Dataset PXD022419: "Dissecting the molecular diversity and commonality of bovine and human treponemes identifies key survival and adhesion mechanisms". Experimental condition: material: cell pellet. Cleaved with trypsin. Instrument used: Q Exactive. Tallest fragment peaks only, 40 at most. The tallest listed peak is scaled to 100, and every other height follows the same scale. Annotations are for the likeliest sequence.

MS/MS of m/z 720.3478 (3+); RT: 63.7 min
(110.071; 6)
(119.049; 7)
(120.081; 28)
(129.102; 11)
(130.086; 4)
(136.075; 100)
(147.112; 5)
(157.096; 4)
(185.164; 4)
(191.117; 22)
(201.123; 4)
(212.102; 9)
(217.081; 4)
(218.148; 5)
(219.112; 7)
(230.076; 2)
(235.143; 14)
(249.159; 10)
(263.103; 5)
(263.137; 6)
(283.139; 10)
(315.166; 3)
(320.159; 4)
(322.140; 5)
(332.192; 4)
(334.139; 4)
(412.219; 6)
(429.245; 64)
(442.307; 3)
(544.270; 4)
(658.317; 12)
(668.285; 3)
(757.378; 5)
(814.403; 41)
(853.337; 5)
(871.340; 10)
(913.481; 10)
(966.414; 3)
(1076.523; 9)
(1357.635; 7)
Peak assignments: 147.112 [y1 +K], 218.148 [y2 +A], 332.192 [y3 +N], 429.245 [y4 +P], 544.270 [y5 +D], 658.317 [y6 +N], 757.378 [y7 +V], 814.403 [y8 +G], 913.481 [y9 +V], 1076.523 [y10 +Y], 219.112 [b2 +AF], 334.139 [b3 +D], 871.340 [b8], 129.102 [y1-H2O], 130.086 [y1-NH3], 201.123 [y2-NH3], 315.166 [y3-NH3], 412.219 [y4-NH3], 853.337 [b8-H2O], 966.414 [b9-H2O], 191.117 [a2], 157.096 [VG internal], 212.102 [PN internal], 217.081 [DT internal], 230.076 [ND internal], 235.143 [VY-CO internal], 263.103 [FD internal], 263.137 [VY internal], 283.139 [PNA internal], 320.159 [YVG internal], 322.140 [TGY internal], 120.081 [imm(F)], 136.075 [imm(Y)]
Call: AFDTDTGYIVYVGVNDPNAK
Confidence: 99%
Mass error: -0.1 ppm
Explained intensity: 92%
Cleavages seen: 13 of 19
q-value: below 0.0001
Protein: Lipoprotein (HMPREF9195_00934, A0AA87NRF3)
Order not fixed by the main ion series: A1-F2, T4-Y8, I9-V10